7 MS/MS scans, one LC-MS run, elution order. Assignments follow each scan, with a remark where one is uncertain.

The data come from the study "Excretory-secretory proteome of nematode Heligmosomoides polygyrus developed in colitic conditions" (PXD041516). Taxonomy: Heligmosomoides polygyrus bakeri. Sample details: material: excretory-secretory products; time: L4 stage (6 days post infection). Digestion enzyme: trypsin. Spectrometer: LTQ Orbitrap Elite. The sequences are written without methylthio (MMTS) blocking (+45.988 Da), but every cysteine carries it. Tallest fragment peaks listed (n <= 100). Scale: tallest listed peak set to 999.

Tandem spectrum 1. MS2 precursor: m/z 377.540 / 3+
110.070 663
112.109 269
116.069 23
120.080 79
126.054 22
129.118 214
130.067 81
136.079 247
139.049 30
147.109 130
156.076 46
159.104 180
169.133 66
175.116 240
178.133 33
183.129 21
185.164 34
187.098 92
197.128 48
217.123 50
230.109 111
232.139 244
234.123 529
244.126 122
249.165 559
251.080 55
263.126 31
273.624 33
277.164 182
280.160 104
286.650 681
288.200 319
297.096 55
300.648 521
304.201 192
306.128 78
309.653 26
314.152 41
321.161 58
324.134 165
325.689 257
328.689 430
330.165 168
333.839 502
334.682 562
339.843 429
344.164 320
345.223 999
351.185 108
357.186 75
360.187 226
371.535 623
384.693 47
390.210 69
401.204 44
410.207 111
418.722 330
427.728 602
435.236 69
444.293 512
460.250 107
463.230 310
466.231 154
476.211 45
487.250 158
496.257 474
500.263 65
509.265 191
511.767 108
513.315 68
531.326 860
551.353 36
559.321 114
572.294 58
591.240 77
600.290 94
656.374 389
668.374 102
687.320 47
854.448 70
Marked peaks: imm H (110.070) | y1 (175.116) | y2 (232.139) | b2 (277.164) | b5(2+) (300.648) | y6-18(2+) (325.689) | b6(2+) (344.164) | y3 (345.223) | precursor-18(3+) (371.535) | b7-18(2+) (384.693) | y7-18(2+) (390.210) | y8-18(2+) (418.722) | y8(2+) (427.728) | a4 (435.236) | y4 (444.293) | b4 (463.230) | y9-18(2+) (487.250) | y9(2+) (496.257) | y5-18 (513.315) | y5 (531.326) | a5 (572.294) | b5 (600.290) | b6 (687.320) | y8 (854.448)
Top hit: [+26.0157]-IHGEHSVIGR, 0.80

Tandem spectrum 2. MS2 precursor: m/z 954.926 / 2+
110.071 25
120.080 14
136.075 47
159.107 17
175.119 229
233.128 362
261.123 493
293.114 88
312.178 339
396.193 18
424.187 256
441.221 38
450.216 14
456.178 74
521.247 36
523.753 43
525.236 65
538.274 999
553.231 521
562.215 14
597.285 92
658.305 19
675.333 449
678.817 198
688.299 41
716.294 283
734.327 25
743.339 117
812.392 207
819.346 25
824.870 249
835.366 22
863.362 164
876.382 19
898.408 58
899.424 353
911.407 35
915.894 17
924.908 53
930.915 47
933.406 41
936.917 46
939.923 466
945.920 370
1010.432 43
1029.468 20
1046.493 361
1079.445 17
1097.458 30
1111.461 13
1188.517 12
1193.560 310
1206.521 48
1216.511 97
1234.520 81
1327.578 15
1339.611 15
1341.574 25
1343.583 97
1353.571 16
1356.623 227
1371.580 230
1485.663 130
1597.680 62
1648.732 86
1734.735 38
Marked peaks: imm H (110.071) | imm F (120.080) | imm Y (136.075) | y1 (175.119) | a2 (233.128) | b2 (261.123) | internal YE (293.114) | y2 (312.178) | a3 (396.193) | b3 (424.187) | y3 (441.221) | y7(2+) (450.216) | internal YEY (456.178) | y4-17 (521.247) | y8(2+) (523.753) | a4 (525.236) | y4 (538.274) | b4 (553.231) | y9(2+) (597.285) | y5-17 (658.305) | y5 (675.333) | y10(2+) (678.817) | a5 (688.299) | b5 (716.294) | y11-18(2+) (734.327) | y11(2+) (743.339) | y6 (812.392) | y12(2+) (824.870) | a6 (835.366) | b6 (863.362) | y13(2+) (898.408) | y7 (899.424) | precursor-18(2+) (945.920) | b7 (1010.432) | y8-17 (1029.468) | y8 (1046.493) | b8-18 (1079.445) | b8 (1097.458) | y9 (1193.560) | a9 (1206.521) | b9-18 (1216.511) | b9 (1234.520) | a10 (1343.583) | b10-18 (1353.571) | y10 (1356.623) | b10 (1371.580) | y11 (1485.663) | b12 (1597.680) | y12 (1648.732) | b13 (1734.735)
Top hit: [+26.0157]-SFYEYFFSHHPEHR, 0.90

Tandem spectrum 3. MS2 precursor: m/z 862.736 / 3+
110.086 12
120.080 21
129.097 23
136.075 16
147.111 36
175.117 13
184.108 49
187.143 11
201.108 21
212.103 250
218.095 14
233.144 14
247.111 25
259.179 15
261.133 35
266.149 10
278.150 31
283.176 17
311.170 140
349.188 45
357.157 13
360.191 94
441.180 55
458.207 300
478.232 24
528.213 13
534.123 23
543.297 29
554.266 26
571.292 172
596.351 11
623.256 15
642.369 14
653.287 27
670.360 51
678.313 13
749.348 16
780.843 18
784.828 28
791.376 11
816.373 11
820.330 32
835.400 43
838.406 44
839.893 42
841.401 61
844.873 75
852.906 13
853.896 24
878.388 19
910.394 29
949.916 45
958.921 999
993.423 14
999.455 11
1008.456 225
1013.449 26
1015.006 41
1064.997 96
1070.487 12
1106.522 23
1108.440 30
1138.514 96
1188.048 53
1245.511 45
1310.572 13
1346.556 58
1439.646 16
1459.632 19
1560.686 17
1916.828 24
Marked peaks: y1 (147.111) | a2 (184.108) | b2 (212.103) | internal VM[+15.9949] (247.111) | y2 (278.150) | a3 (283.176) | b3 (311.170) | y3 (349.188) | internal PMGA (357.157) | b4-17 (441.180) | b4 (458.207) | y4 (478.232) | a5 (543.297) | b5-17 (554.266) | b5 (571.292) | y11(2+) (623.256) | b6 (670.360) | y6 (678.313) | y7 (749.348) | y14(2+) (780.843) | y15(2+) (816.373) | precursor-64(3+) (841.401) | y16(2+) (844.873) | y8 (878.388) | y17(2+) (910.394) | y18-18(2+) (949.916) | y18(2+) (958.921) | y9 (993.423) | y19-18(2+) (999.455) | y19(2+) (1008.456) | y20(2+) (1064.997) | y21-64(2+) (1106.522) | y10 (1108.440) | y21(2+) (1138.514) | y22(2+) (1188.048) | y11 (1245.511) | y12 (1346.556) | y13 (1459.632) | y14 (1560.686) | y18 (1916.828)
Top hit: [+26.0157]-ANVM[+15.9949]LVPMGATITHDDEAAEEAMK, 0.85

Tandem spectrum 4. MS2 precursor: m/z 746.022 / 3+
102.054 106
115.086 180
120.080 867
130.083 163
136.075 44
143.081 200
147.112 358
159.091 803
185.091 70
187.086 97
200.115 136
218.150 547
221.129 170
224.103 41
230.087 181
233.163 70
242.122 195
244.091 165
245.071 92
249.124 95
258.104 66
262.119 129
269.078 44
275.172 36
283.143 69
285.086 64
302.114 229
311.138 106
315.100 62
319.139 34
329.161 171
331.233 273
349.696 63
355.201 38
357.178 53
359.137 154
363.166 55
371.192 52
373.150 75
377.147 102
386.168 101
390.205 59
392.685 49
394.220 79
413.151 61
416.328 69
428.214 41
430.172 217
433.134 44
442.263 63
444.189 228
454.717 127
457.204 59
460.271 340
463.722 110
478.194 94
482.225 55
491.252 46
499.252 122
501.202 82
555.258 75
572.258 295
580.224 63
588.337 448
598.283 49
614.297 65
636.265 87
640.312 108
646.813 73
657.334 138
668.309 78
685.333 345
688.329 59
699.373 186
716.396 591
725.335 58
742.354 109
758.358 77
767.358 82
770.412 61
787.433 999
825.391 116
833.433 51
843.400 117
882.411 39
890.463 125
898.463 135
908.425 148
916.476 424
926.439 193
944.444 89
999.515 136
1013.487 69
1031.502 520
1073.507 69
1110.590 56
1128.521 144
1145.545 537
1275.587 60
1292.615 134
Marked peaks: imm E (102.054) | a2 (115.086) | imm F (120.080) | b2 (143.081) | y1 (147.112) | imm W (159.091) | y2 (218.150) | internal TF-28 (221.129) | internal TF (249.124) | internal FN (262.119) | internal WD (302.114) | b3 (329.161) | y3 (331.233) | internal DQL (357.178) | internal TFN (363.166) | internal QQ[+0.9840]L (371.192) | internal AWD (373.150) | internal FND (377.147) | internal QQQ[+0.9840] (386.168) | y7(2+) (394.220) | internal WDQ (430.172) | b4 (444.189) | internal EAQQ (457.204) | internal TFND (478.194) | internal QQQ[+0.9840]L (499.252) | y5 (588.337) | y11(2+) (646.813) | a6 (657.334) | b6-17 (668.309) | b6 (685.333) | y12-18(2+) (688.329) | y6-17 (699.373) | y6 (716.396) | b7 (742.354) | y14-18(2+) (767.358) | y7-17 (770.412) | y7 (787.433) | b8-18 (825.391) | b8 (843.400) | y8-18 (898.463) | y8 (916.476) | b9-18 (926.439) | b9 (944.444) | y9-18 (1013.487) | y9 (1031.502) | b10-18 (1073.507) | y10-17 (1128.521) | y10 (1145.545) | y11-17 (1275.587) | y11 (1292.615)
Top hit: AAWDQLGTTFNDEAQQQ[+0.9840]LAK, 0.90; or AAWDQLGTTFNDEAQQ[+0.9840]QLAK, 0.10

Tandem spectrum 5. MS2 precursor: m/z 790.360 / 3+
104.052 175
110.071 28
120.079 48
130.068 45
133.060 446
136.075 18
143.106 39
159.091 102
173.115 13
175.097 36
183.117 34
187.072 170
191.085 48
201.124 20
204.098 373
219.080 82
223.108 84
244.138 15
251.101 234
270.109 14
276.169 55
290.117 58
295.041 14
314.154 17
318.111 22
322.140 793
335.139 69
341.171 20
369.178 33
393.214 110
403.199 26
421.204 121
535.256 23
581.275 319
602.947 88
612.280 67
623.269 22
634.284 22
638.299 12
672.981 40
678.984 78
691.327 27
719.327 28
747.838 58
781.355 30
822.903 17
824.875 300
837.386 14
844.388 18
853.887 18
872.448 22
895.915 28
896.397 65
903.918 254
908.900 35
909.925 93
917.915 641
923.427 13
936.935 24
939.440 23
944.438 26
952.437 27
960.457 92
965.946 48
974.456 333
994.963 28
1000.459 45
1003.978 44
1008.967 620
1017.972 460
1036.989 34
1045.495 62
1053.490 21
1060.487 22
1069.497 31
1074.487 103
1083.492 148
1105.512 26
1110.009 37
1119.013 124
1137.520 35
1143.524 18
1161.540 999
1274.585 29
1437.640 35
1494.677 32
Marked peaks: imm M (104.052) | imm H (110.071) | imm F (120.079) | y1 (133.060) | imm Y (136.075) | imm W (159.091) | y2-17 (187.072) | internal SM-28 (191.085) | internal LS (201.124) | y2 (204.098) | internal SM (219.080) | b2 (276.169) | internal SMA (290.117) | y3-17 (318.111) | y3 (335.139) | internal LSMA (403.199) | y5 (535.256) | b5 (634.284) | b11(2+) (719.327) | b12(2+) (747.838) | b6 (781.355) | b14(2+) (824.875) | b15(2+) (917.915) | b16-17(2+) (965.946) | b16(2+) (974.456) | b17-18(2+) (1008.967) | b17(2+) (1017.972) | b18-18(2+) (1074.487) | b18(2+) (1083.492) | b19-18(2+) (1110.009) | b19(2+) (1119.013) | b9 (1137.520) | b10 (1274.585) | b11 (1437.640) | b12 (1494.677)
Top hit: FKDENFDLQHYGPGWLSMAN, 0.99

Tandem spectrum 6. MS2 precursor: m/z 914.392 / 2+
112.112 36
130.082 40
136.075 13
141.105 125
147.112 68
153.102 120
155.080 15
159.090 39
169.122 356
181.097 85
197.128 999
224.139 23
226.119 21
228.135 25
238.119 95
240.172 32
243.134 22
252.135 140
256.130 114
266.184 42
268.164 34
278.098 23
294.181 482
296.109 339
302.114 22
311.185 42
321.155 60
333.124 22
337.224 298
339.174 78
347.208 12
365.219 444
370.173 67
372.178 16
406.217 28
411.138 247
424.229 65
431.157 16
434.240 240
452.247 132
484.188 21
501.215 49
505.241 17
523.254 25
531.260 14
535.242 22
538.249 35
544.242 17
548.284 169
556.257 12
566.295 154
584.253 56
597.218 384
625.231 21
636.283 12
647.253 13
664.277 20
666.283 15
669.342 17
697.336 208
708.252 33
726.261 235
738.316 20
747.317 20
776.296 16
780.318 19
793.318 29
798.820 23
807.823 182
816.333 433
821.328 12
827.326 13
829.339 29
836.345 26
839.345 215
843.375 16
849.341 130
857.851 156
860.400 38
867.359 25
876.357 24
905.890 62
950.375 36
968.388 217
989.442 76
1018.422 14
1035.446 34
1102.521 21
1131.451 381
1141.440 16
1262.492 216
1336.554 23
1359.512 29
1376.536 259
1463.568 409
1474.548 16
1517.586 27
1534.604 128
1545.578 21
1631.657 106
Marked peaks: a1 (112.112) | imm Y (136.075) | y1 (147.112) | internal GP (155.080) | imm W (159.090) | b2 (197.128) | internal GPA (226.119) | internal PAS-18 (238.119) | internal EL (243.134) | internal PAS (256.130) | a3 (266.184) | y2-18 (278.098) | b3 (294.181) | y2 (296.109) | internal WD (302.114) | internal SNM (333.124) | a4 (337.224) | b4-18 (347.208) | b4 (365.219) | internal PASN (370.173) | internal ELE (372.178) | y3 (411.138) | internal EWD (431.157) | b5-18 (434.240) | b5 (452.247) | internal PASNM (501.215) | internal YELE (535.242) | internal LEWD (544.242) | b6-18 (548.284) | b6 (566.295) | y4 (597.218) | internal PASNMY (664.277) | a7 (669.342) | b7 (697.336) | y5-18 (708.252) | y5 (726.261) | y13-17(2+) (807.823) | y13(2+) (816.333) | y6-18 (821.328) | y6 (839.345) | b8-17 (843.375) | b8 (860.400) | y7-18 (950.375) | y7 (968.388) | b9 (989.442) | b10 (1102.521) | y8 (1131.451) | y9 (1262.492) | y10-17 (1359.512) | y10 (1376.536) | y11 (1463.568) | y12-17 (1517.586) | y12 (1534.604) | y13 (1631.657)
Top hit: [+26.0157]-LGPASNMYELEWDCK, 0.85

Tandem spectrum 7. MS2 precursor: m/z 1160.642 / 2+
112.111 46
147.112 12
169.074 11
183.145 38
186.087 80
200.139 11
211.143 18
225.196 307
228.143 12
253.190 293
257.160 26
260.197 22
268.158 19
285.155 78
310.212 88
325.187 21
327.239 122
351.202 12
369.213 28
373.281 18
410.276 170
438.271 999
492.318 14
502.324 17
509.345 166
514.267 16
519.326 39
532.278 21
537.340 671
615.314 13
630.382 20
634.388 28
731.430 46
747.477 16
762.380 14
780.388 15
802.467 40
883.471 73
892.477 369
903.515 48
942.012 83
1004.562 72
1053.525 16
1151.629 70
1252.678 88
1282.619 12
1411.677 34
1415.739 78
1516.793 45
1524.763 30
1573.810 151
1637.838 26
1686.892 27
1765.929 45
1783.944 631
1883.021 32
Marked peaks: a1 (112.111) | y1 (147.112) | internal GQ (186.087) | internal PI (211.143) | a2 (225.196) | b2 (253.190) | y2 (260.197) | internal GQV (285.155) | b3 (310.212) | internal QVP (325.187) | internal PIGT (369.213) | y3 (373.281) | a4 (410.276) | b4 (438.271) | y4 (502.324) | a5 (509.345) | b5-18 (519.326) | internal PIGTY (532.278) | b5 (537.340) | y5 (630.382) | b6 (634.388) | y6 (731.430) | b7 (747.477) | y7 (802.467) | y16-18(2+) (883.471) | y16(2+) (892.477) | y8 (903.515) | y17(2+) (942.012) | y9 (1004.562) | y10 (1151.629) | y11 (1252.678) | y12 (1415.739) | y13 (1516.793) | y14 (1573.810) | y15 (1686.892) | y16-18 (1765.929) | y16 (1783.944) | y17 (1883.021)
Top hit: [+26.0157]-LIGQVPIGTYTFTTATQEIIK, 0.85